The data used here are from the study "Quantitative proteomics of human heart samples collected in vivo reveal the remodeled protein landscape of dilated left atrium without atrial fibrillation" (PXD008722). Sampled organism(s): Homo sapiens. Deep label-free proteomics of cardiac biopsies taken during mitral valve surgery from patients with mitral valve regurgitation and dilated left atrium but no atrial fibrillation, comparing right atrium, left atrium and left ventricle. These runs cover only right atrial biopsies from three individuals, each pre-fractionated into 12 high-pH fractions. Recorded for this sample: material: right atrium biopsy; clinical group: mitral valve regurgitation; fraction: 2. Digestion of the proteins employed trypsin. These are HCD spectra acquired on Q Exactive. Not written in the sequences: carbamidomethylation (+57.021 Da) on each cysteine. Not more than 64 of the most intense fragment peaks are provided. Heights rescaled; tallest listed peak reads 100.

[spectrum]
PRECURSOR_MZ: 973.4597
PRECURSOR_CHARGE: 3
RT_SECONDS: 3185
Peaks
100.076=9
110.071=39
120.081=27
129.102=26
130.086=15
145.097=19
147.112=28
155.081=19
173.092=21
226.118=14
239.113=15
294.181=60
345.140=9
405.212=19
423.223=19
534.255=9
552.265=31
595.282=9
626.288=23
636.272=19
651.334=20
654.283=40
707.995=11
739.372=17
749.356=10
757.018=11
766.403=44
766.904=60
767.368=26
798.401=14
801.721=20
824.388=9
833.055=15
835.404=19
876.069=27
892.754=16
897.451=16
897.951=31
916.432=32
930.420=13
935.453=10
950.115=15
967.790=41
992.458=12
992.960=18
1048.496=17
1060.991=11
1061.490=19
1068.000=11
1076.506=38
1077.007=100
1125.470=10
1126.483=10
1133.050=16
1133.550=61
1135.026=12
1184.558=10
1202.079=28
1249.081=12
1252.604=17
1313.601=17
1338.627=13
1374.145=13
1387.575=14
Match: ATAGDTHLGGEDFDNRLVNHFVEEFK - 0.99
Precursor error: -2.0 ppm
Matched intensity: 65%
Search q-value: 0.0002
From protein: Heat shock 70 kDa protein 1A (HSPA1A, P0DMV8)
Residues: 221-246
Precursor neutral mass: 2917.357 Da
Peak identities:
  110.071 H immonium
  120.081 F immonium
  129.102 y1-18
  130.086 y1-17
  145.097 a2
  147.112 y1
  155.081 b2-18
  173.092 b2
  226.118 b3-18
  239.113 int(TH)
  294.181 y2
  345.140 int(TAGD)
  405.212 y3-18
  423.223 y3
  534.255 y4-18
  552.265 y4
  626.288 a7
  636.272 b7-18
  651.334 y5
  654.283 b7
  739.372 a8
  749.356 b8-18
  766.403 y12^2
  766.904 y12^2 iso1
  767.368 b8
  798.401 y6
  824.388 b9
  897.451 y14^2
  897.951 y14^2 iso1
  935.453 y7
  967.790 p-17^3
  992.458 b19^2
  992.960 b19^2 iso1
  1060.991 b20^2
  1061.490 b20^2 iso1
  1068.000 y18-17^2
  1076.506 y18^2
  1125.470 b12
  1126.483 b12 iso1
  1133.050 y19^2
  1387.575 b14